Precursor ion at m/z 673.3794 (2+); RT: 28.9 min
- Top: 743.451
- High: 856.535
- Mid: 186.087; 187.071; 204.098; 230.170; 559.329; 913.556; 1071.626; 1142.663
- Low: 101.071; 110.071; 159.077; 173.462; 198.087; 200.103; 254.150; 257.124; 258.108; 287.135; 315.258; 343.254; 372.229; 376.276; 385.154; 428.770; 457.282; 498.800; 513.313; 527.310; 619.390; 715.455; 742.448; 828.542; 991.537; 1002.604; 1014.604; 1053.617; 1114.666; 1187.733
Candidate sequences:
  [+229.1629]-LSELALGTGAQG (prob. 0.99)
Modified residues: a TMT 6/10/11-plex tag on the N-terminus
Elemental formula: C55[13C]4H101N14[15N]O20
Calculated mass: 1344.7452 Da
Precursor error: -0.7 ppm
Intensity explained: 79%
Backbone bonds with an ion: 8 of 11
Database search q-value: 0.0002
From protein: [F-actin]-monooxygenase MICAL1 (MICAL1, Q8TDZ2)
Protein positions: 1056-1067
Neutral mass: 1344.744 Da
Residues whose order the peaks leave open: S2-E3, L4-A5, Q11-G12
Peak labels:
| m/z | ion |
|---|---|
| 743.451 | b5 |
| 856.535 | b6 |
| 913.556 | b7 |
| 187.071 | y2-NH3 |
| 186.087 | y2-H2O |
| 559.329 | b3 |
| 204.098 | y2 |
| 230.170 | tag ion |
| 1071.626 | b9 |
| 1142.663 | b10 |
| 343.254 | b1 |
| 101.071 | immonium Q |
| 1014.604 | b8 |
| 200.103 | internal-AQ |
| 1053.617 | b9-H2O |
| 287.135 | internal-GTGA |
| 257.124 | y3-H2O |
| 315.258 | a1 |
| 159.077 | internal-GT |
| 715.455 | a5 |
| 828.542 | a6 |
| 1114.666 | a10 |
| 258.108 | y3-NH3 |

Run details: This one is from Homo sapiens. Recorded for this sample: material: sperm from semen; clinical group: normal. The digesting enzyme was trypsin. Data were collected with HCD fragmentation on Orbitrap Fusion.